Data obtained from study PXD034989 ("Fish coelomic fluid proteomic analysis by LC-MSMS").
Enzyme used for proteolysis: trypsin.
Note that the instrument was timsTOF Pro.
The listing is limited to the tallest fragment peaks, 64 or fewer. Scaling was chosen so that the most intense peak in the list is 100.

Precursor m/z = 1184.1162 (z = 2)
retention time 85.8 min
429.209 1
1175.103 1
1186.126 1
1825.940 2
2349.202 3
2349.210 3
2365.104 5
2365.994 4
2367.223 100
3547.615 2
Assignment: EWIIPDLNVVENDRGPYPLK 0.60
Observed mass: 2366.218 Da
Annotated peaks: 429.209 [b3], 1175.103 [prec-H2O++], 1825.940 [y16], 2367.223 [prec]